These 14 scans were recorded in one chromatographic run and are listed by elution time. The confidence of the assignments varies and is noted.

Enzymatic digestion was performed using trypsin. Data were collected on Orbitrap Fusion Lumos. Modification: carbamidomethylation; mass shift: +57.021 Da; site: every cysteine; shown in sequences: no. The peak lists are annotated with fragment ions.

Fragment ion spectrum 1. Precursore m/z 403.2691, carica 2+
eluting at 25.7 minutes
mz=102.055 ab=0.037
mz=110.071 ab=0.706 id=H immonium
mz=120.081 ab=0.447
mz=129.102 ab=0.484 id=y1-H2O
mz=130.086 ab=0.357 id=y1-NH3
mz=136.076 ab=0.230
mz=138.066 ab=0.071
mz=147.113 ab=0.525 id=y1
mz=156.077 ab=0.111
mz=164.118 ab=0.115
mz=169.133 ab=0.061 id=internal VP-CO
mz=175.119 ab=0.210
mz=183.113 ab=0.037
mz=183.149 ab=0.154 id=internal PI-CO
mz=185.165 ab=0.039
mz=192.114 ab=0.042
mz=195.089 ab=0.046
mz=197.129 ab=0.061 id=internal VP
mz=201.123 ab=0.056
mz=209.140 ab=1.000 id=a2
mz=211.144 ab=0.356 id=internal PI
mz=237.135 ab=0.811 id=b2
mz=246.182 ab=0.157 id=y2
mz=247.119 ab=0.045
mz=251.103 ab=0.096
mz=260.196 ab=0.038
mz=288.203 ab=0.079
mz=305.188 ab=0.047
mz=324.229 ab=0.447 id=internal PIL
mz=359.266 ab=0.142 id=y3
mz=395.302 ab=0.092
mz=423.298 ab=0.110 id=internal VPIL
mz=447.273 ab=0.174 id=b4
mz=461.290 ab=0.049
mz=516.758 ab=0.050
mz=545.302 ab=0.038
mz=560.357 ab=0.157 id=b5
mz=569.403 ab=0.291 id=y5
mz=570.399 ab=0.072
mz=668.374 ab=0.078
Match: HVPILVK (45%)

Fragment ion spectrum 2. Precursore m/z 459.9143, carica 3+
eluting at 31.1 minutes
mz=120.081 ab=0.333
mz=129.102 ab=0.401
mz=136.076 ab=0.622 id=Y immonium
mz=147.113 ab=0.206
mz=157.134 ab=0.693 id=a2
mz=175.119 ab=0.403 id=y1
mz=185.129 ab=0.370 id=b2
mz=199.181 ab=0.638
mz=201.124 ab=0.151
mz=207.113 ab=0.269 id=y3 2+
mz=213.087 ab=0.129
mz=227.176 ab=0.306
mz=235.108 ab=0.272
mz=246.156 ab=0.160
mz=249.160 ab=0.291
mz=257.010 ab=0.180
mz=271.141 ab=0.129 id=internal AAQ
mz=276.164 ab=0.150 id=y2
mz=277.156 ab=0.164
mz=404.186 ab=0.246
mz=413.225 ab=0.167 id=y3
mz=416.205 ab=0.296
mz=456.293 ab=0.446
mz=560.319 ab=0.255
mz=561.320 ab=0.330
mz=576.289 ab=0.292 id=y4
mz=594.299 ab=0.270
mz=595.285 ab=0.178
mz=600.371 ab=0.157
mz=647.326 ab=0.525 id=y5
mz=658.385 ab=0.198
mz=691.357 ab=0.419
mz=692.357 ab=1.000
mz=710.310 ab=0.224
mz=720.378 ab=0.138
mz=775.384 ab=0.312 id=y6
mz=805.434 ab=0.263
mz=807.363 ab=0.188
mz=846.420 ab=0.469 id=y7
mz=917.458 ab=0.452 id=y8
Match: ALLYAAQAYHTR (99%)

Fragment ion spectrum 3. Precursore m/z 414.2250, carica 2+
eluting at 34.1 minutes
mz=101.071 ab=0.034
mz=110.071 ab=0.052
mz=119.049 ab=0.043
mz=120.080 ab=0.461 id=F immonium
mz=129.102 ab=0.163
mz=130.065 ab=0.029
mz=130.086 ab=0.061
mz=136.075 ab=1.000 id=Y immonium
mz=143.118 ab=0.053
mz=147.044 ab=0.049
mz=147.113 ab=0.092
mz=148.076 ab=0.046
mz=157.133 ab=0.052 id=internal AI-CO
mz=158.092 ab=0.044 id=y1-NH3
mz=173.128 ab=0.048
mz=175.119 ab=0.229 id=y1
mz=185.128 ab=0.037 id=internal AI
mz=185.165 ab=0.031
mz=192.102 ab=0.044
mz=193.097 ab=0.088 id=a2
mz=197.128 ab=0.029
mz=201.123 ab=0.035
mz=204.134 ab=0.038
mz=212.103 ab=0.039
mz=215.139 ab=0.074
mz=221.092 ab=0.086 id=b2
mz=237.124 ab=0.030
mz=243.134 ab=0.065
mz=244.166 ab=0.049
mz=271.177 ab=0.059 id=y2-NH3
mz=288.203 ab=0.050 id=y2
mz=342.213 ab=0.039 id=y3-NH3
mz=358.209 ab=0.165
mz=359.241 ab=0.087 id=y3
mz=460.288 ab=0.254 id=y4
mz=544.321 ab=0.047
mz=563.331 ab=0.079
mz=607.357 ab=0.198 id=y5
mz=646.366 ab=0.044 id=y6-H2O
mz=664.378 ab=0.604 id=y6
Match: YGFTAIR (95%)

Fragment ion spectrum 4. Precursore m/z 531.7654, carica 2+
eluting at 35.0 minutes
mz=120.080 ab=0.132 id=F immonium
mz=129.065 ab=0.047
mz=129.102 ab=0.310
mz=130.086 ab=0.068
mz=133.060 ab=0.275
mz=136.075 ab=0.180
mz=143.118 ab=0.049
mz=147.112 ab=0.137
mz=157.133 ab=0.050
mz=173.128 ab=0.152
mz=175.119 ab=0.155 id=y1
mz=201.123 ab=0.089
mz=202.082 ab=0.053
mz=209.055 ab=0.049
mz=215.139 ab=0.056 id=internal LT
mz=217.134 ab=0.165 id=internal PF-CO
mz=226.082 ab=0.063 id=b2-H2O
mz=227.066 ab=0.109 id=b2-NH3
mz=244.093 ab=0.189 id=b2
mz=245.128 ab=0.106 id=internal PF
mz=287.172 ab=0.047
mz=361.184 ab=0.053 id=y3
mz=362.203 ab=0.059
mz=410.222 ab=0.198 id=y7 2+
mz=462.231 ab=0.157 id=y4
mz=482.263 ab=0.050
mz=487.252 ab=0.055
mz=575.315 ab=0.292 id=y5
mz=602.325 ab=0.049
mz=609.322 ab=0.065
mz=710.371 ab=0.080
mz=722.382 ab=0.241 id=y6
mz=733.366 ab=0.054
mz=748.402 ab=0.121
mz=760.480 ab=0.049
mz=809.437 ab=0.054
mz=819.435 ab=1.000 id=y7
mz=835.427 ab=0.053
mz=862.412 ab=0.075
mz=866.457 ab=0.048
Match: DQPFLTGER (98%)

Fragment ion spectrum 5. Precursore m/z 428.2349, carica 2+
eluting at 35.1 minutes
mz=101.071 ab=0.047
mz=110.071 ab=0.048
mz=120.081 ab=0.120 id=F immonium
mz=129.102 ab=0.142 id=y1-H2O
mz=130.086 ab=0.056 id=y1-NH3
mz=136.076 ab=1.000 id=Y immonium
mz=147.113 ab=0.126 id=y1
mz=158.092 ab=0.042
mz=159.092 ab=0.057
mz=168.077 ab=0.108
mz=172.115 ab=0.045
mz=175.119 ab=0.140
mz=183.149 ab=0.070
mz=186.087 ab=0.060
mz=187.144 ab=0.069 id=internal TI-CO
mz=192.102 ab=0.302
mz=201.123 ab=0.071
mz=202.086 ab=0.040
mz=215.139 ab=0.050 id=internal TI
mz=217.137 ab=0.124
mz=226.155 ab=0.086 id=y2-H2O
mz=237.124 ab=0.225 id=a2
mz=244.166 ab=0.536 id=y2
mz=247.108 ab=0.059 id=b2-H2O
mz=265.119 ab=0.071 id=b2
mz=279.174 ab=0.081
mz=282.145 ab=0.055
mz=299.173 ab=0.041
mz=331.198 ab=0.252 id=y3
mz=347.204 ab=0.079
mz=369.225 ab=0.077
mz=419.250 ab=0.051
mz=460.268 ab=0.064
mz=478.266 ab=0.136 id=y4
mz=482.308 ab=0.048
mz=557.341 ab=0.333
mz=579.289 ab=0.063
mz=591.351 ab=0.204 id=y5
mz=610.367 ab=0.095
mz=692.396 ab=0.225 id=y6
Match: YTIFSPK (95%)

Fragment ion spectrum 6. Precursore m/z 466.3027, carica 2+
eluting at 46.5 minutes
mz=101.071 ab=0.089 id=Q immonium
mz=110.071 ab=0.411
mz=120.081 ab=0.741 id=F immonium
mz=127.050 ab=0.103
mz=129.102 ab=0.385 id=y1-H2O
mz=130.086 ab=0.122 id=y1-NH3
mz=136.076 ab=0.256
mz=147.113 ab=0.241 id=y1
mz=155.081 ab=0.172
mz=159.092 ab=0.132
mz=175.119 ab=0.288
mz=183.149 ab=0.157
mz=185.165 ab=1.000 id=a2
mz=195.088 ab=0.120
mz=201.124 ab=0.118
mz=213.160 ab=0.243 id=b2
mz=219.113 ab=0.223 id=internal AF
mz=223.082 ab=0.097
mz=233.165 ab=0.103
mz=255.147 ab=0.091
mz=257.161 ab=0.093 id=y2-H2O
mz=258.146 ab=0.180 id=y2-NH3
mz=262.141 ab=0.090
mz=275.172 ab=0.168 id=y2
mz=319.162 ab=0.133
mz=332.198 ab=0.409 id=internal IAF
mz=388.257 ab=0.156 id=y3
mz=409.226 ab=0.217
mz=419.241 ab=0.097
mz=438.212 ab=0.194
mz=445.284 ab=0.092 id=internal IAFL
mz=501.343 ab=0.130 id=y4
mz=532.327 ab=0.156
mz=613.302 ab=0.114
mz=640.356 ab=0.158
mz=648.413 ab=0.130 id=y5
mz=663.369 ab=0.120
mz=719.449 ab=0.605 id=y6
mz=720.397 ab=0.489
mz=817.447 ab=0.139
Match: VIAFLLQK (98%)
Probable second peptide in the scan: LPGMLFPR/2 at m/z 465.77, with 175.119: y1, 419.241: y3, 532.327: y4, 663.369: y5, 817.447: y7

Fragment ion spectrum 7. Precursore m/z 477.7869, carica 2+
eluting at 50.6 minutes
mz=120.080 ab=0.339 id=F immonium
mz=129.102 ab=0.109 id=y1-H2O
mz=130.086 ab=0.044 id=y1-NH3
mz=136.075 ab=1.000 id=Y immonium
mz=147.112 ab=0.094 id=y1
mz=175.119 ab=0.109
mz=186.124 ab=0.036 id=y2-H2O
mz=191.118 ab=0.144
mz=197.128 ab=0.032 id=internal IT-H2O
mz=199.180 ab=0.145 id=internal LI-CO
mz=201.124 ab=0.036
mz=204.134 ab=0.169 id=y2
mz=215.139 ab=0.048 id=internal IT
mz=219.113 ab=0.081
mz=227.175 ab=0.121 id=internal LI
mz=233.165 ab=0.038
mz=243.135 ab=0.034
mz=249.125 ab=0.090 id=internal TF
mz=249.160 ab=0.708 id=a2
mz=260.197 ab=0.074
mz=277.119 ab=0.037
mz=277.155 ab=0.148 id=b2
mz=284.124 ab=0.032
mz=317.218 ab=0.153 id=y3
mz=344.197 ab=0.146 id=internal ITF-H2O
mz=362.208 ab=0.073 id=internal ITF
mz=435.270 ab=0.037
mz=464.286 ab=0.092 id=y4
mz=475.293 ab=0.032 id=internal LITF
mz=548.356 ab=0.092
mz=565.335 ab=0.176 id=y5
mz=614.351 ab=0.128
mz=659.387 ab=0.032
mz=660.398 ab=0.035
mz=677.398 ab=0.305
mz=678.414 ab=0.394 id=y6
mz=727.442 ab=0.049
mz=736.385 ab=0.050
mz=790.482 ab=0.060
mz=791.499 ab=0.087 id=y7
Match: YLITFLGK (99%)

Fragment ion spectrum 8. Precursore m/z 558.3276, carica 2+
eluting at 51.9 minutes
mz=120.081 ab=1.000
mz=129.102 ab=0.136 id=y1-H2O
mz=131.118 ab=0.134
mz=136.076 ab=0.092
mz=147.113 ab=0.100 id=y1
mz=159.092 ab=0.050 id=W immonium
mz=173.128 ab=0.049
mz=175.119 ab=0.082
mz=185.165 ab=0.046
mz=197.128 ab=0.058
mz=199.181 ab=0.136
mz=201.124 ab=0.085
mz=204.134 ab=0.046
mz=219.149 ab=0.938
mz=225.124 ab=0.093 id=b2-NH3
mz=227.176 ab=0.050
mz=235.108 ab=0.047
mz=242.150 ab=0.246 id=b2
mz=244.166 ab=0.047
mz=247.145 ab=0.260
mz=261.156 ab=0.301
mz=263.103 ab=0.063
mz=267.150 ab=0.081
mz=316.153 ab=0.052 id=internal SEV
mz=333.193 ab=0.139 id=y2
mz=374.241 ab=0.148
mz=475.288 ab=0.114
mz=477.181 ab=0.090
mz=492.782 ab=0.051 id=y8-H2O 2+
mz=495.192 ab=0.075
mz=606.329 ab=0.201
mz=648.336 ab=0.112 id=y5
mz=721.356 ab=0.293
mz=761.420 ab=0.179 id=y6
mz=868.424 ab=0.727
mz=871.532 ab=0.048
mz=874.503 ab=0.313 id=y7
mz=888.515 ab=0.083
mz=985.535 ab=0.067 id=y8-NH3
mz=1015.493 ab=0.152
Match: LQILSEVWK (90%)

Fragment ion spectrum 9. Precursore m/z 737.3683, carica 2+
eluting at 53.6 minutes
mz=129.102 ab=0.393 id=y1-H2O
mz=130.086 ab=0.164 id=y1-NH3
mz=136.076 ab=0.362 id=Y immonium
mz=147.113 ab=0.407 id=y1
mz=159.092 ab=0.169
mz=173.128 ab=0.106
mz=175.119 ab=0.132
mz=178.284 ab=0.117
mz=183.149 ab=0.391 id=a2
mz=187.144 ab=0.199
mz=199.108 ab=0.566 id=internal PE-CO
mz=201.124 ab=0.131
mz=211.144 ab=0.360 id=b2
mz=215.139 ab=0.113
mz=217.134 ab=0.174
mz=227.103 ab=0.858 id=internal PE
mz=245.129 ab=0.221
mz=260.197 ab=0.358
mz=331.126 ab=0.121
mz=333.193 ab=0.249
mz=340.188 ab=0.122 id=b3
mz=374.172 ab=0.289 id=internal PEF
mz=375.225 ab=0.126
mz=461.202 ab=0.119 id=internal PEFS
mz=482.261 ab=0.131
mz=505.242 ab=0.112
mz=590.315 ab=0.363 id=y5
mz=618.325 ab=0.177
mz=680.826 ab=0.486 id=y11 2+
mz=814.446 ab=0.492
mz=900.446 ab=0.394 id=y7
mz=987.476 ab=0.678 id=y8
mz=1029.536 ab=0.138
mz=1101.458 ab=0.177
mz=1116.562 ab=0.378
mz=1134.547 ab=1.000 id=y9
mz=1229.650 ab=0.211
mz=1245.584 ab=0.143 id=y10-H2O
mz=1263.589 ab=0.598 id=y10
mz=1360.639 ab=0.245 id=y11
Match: IPEFSYFTQDVK (98%)

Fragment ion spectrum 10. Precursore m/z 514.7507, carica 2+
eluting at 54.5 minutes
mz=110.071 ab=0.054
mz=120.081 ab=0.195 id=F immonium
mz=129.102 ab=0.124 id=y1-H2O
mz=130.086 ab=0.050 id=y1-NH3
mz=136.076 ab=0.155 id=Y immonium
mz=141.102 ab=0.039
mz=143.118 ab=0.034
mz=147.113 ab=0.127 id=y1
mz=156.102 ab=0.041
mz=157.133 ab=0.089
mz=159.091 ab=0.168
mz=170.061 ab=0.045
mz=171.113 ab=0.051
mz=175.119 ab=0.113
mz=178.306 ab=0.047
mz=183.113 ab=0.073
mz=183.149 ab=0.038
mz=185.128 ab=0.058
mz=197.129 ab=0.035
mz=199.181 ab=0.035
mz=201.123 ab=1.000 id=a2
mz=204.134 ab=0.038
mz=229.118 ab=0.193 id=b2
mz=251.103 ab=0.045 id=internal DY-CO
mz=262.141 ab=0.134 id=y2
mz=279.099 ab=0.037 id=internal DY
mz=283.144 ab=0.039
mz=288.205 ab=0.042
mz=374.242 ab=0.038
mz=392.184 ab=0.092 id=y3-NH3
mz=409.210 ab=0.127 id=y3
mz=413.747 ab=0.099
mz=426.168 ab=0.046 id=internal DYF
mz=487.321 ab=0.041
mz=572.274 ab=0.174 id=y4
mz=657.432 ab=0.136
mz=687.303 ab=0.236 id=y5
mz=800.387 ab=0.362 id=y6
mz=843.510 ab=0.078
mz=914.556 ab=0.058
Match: DIIDYFDK (95%)

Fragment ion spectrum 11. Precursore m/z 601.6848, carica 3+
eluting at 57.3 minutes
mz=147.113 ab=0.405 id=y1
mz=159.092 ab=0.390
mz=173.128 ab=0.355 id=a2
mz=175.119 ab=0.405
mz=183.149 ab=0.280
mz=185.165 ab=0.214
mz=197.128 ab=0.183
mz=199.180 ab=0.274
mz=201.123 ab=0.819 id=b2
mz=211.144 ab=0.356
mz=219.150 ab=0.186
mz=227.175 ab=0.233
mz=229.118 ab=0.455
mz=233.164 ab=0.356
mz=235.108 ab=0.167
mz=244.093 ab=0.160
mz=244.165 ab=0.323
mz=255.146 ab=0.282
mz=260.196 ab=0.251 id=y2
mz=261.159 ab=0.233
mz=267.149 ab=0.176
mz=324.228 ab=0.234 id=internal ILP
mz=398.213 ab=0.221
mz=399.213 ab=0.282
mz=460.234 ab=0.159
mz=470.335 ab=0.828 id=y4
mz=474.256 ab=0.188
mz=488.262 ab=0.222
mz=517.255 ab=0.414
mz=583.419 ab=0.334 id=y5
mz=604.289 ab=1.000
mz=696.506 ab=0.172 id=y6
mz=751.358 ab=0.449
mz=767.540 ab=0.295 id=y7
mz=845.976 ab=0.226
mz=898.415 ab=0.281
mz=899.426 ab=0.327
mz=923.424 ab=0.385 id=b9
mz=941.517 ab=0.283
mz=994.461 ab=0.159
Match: LSDGGHIENLAILPLLK (98%)

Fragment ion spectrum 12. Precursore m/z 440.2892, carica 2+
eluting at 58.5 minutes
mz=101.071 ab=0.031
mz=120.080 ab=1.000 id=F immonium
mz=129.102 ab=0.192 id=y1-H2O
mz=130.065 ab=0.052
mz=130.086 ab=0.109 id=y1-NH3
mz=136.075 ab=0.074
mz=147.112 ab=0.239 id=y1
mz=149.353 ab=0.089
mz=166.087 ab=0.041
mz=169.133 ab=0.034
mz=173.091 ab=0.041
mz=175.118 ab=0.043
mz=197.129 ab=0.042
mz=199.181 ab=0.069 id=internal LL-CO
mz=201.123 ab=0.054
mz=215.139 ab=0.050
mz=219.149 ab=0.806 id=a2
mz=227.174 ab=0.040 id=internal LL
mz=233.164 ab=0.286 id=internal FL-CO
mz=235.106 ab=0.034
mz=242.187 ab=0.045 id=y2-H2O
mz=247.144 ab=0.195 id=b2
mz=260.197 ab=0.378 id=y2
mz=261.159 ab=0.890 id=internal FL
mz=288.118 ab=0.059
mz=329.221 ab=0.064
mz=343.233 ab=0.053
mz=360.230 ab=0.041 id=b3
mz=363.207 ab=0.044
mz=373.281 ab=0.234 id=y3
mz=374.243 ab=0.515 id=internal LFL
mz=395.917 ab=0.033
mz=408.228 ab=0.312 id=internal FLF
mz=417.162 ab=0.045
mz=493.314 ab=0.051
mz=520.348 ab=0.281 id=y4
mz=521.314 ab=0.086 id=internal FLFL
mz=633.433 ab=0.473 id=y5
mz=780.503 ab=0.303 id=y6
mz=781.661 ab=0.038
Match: VFLFLLK (95%)

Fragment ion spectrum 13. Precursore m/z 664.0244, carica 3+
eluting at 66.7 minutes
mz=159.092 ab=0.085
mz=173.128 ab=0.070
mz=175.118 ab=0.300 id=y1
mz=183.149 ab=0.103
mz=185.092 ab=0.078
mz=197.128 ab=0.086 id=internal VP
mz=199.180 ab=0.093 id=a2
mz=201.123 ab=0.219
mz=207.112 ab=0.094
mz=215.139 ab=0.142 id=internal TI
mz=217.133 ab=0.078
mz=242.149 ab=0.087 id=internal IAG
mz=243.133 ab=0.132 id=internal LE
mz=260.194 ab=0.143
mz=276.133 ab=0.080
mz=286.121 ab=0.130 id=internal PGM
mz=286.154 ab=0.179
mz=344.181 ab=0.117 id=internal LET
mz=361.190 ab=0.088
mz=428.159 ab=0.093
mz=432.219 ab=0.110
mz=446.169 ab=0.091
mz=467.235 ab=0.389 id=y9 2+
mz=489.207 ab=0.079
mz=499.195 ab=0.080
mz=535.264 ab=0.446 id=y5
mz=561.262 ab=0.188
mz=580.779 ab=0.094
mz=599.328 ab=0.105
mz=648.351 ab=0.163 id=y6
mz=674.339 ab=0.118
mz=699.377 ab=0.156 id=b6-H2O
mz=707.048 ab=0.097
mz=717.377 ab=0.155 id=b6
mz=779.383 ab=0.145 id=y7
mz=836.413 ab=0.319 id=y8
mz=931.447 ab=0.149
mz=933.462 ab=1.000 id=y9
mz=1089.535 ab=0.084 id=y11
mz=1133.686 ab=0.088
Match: IIM[Oxidation]LETIAGVPGMIAGMTR (90%)

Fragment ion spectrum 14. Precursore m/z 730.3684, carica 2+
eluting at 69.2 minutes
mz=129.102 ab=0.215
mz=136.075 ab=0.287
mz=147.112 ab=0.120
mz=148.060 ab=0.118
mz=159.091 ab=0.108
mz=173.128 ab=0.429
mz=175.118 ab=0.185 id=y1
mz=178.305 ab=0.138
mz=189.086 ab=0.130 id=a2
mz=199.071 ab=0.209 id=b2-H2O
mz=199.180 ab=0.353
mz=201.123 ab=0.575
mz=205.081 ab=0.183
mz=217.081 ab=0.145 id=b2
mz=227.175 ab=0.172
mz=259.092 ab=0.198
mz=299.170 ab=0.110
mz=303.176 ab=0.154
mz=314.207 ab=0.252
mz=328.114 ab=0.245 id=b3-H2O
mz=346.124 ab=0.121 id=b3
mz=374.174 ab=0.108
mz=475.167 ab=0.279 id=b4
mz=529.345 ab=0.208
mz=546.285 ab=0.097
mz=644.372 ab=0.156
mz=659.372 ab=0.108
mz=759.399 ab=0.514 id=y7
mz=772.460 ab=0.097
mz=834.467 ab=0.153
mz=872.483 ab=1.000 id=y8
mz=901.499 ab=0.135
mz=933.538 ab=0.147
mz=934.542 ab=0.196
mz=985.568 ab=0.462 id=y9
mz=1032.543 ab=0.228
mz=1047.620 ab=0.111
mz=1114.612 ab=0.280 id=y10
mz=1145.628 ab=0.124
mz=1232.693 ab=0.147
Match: ESEEILVESTPAR (95%)